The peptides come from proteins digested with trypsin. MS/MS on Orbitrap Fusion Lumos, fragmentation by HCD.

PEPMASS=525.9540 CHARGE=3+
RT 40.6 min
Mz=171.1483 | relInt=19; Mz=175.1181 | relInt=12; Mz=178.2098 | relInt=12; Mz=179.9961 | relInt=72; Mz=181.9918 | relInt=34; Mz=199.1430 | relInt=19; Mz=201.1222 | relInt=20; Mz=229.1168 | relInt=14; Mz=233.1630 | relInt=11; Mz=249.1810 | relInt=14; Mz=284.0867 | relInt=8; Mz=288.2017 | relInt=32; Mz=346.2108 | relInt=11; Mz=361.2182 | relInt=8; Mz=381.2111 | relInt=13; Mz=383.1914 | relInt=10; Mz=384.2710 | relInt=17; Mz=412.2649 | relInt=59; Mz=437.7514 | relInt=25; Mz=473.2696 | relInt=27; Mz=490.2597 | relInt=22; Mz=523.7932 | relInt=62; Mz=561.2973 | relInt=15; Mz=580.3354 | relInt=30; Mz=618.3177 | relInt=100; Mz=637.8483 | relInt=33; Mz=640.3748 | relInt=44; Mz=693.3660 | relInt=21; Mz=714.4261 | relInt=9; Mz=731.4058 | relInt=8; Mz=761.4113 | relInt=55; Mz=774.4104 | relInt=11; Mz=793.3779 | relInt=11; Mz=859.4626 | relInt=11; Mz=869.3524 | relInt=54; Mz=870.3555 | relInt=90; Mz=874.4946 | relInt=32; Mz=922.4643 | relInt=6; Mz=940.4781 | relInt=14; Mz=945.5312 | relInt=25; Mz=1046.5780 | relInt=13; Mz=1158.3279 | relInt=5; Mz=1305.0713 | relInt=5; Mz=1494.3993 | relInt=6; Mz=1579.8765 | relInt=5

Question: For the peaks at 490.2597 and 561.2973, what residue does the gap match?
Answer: They sit 71.0376 apart, and that matches alanine (A) (residue mass 71.0371).

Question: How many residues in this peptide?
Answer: The peptide is 17 residues long.

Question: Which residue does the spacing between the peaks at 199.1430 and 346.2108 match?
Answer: The observed gap, 147.0678, agrees with the residue mass of phenylalanine (F), 147.0684.

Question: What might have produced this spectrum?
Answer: VVFITGGGAGVGAEVSR (prob. 0.99)

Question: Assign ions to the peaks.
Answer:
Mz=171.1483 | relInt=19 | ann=a2; Mz=175.1181 | relInt=12 | ann=y1; Mz=178.2098 | relInt=12 | ann=unassigned; Mz=179.9961 | relInt=72 | ann=unassigned; Mz=181.9918 | relInt=34 | ann=unassigned; Mz=199.1430 | relInt=19 | ann=b2; Mz=201.1222 | relInt=20 | ann=unassigned; Mz=229.1168 | relInt=14 | ann=unassigned; Mz=233.1630 | relInt=11 | ann=unassigned; Mz=249.1810 | relInt=14 | ann=unassigned; Mz=284.0867 | relInt=8 | ann=unassigned; Mz=288.2017 | relInt=32 | ann=unassigned; Mz=346.2108 | relInt=11 | ann=b3; Mz=361.2182 | relInt=8 | ann=y3; Mz=381.2111 | relInt=13 | ann=unassigned; Mz=383.1914 | relInt=10 | ann=unassigned; Mz=384.2710 | relInt=17 | ann=unassigned; Mz=412.2649 | relInt=59 | ann=unassigned; Mz=437.7514 | relInt=25 | ann=unassigned; Mz=473.2696 | relInt=27 | ann=unassigned; Mz=490.2597 | relInt=22 | ann=y4; Mz=523.7932 | relInt=62 | ann=unassigned; Mz=561.2973 | relInt=15 | ann=y5; Mz=580.3354 | relInt=30 | ann=unassigned; Mz=618.3177 | relInt=100 | ann=y6; Mz=637.8483 | relInt=33 | ann=unassigned; Mz=640.3748 | relInt=44 | ann=unassigned; Mz=693.3660 | relInt=21 | ann=unassigned; Mz=714.4261 | relInt=9 | ann=unassigned; Mz=731.4058 | relInt=8 | ann=b8; Mz=761.4113 | relInt=55 | ann=unassigned; Mz=774.4104 | relInt=11 | ann=y8; Mz=793.3779 | relInt=11 | ann=unassigned; Mz=859.4626 | relInt=11 | ann=b10; Mz=869.3524 | relInt=54 | ann=unassigned; Mz=870.3555 | relInt=90 | ann=unassigned; Mz=874.4946 | relInt=32 | ann=unassigned; Mz=922.4643 | relInt=6 | ann=unassigned; Mz=940.4781 | relInt=14 | ann=unassigned; Mz=945.5312 | relInt=25 | ann=unassigned; Mz=1046.5780 | relInt=13 | ann=unassigned; Mz=1158.3279 | relInt=5 | ann=unassigned; Mz=1305.0713 | relInt=5 | ann=unassigned; Mz=1494.3993 | relInt=6 | ann=unassigned; Mz=1579.8765 | relInt=5 | ann=unassigned
Likely interfering peptide: GRVVLDGQDLTALSEKELR, 4+, precursor 525.54. Ions: y2 288.2017, b4 412.2649, b6 640.3748, y6 761.4113, y7 874.4946, b9 940.4781, y8 945.5312, y9 1046.5780